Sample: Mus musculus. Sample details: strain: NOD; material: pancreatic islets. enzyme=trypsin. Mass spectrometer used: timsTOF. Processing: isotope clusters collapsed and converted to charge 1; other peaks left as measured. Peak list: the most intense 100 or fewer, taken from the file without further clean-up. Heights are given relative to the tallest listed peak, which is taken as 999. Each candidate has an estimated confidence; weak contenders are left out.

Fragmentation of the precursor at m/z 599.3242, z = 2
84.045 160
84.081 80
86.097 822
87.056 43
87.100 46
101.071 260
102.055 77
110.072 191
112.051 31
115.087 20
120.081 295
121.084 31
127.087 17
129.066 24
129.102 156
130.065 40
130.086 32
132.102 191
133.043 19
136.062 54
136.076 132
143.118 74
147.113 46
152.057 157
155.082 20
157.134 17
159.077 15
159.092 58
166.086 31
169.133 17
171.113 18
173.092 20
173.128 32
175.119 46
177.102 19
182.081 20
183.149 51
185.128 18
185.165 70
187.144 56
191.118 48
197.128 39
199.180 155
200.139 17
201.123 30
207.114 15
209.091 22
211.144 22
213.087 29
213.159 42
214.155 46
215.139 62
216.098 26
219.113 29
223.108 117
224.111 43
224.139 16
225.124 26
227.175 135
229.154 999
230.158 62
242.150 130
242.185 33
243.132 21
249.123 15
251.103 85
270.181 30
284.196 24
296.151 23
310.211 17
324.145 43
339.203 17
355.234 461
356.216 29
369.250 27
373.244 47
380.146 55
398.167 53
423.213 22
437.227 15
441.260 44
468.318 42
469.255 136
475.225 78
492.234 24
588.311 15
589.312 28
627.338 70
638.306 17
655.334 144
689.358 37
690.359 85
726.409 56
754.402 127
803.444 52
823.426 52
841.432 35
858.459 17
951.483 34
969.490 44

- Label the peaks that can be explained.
  132.102 = y1; 229.154 = y2; 219.113 = b2; 469.255 = b4; 655.334 = b5; 754.402 = b6; 841.432 = b7; 969.490 = b8; 211.144 = y2-H2O; 339.203 = y3-H2O; 823.426 = b7-H2O; 951.483 = b8-H2O; 191.118 = a2; 441.260 = a4; 627.338 = a5; 726.409 = a6; 216.098 = SQ internal; 296.151 = HW-CO internal; 324.145 = HW internal; 423.213 = HWV internal; 437.227 = IHW internal; 84.045 = immonium Q-NH3; 86.097 = immonium L/I; 101.071 = immonium Q; 110.072 = immonium H; 120.081 = immonium F; 159.092 = immonium W; 87.100 = immonium L/I 13C; 121.084 = immonium F 13C; 230.158 = y2 13C

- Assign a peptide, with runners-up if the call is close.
  AFIHWVSQPL (prob. 99%)

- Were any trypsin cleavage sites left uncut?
  There are none.